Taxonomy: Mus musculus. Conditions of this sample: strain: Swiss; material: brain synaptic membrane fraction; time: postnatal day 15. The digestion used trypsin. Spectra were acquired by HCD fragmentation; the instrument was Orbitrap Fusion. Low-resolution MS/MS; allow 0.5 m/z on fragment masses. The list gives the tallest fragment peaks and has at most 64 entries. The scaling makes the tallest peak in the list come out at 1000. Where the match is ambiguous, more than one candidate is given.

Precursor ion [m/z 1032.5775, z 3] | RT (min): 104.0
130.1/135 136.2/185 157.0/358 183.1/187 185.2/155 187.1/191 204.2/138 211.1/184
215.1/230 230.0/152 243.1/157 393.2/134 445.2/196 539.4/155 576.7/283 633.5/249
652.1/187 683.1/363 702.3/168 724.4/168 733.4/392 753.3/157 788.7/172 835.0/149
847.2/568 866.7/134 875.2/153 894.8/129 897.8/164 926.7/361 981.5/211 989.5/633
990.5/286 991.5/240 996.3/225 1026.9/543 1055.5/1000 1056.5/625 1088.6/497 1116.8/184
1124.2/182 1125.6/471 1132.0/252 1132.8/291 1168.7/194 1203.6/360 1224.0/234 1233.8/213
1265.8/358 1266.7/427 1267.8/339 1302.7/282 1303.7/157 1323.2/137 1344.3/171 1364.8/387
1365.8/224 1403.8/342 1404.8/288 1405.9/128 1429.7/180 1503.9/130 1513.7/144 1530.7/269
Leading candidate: TLTVERLLEPLVTQVTTLVNTSNKGPSGK (secure, 99%)
Modifications: none
Elemental formula: C135H235N37O45
Intensity explained: 55%
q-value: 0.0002
From protein: Catenin alpha-2 (Ctnna2, Q61301)
Measured neutral mass: 3094.711 Da
Residues whose order the peaks leave open: T1-L2, T3-V4, E5-L8, P10-L11, Q14-V15, T17-L18, N20-K24, G25-S27, G28-K29
Ion assignments: {"204.2": "y2 +GK", "445.2": "y5 +GPS", "989.5": "y10", "1088.6": "y11 +V", "1302.7": "y13 +TL", "652.1": "y13++", "1403.8": "y14 +T", "702.3": "y14++", "866.7": "y17++ +TQV", "894.8": "y25+++", "215.1": "b2 +TL", "926.7": "b8", "1055.5": "b9 +E", "1265.8": "b11 +PL", "633.5": "b11++", "1364.8": "b12 +V", "683.1": "b12++", "733.4": "b13++ +T", "847.2": "b15++ +QV", "897.8": "b16++ +T", "130.1": "y1-NH3", "788.7": "b14-H2O++", "187.1": "a2 or y2-NH3", "1026.9": "parent-H2O+++", "990.5": "y10 isotope", "1056.5": "b9 isotope", "1303.7": "y13 isotope", "1365.8": "b12 isotope", "1404.8": "y14 isotope"}